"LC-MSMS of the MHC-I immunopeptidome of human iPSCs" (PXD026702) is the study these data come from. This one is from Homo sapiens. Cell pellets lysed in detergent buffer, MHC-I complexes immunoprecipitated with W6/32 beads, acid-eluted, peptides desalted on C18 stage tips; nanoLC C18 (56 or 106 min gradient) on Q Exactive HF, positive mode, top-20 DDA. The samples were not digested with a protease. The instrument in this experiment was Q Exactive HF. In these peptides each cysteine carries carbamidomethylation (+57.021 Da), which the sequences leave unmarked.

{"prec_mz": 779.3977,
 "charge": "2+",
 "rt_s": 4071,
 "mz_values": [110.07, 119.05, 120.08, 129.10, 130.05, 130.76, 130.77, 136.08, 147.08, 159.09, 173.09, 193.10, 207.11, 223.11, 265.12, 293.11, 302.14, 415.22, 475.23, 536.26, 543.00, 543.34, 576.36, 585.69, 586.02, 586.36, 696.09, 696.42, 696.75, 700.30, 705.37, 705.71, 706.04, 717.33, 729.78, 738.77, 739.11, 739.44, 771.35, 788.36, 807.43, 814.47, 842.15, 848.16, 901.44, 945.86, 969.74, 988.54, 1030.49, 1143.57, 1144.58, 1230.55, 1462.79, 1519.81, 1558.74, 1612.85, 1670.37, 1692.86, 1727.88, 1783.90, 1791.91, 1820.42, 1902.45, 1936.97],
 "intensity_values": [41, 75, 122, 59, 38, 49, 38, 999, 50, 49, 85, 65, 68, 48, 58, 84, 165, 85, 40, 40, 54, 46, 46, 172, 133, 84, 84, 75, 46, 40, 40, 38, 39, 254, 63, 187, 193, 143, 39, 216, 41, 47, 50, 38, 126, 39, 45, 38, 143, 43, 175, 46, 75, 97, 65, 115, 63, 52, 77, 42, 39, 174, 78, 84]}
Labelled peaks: b2 = 173.09, b3 = 302.14, b4 = 415.22, y4 = 475.23, y7-NH3 = 700.30, y7 = 717.33, y8 = 788.36, y9 = 901.44, y10 = 1030.49, y11 = 1143.57
Best hit: TAEILELAGNAARDN [99%]
Molecular formula: C64H108N20O25
Error: +0.9 ppm
Cleavages seen: 8 of 14
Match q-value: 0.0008
Precursor neutral mass: 1556.781 Da
Order taken from the database: T1-A2, G9-A11, A12-N15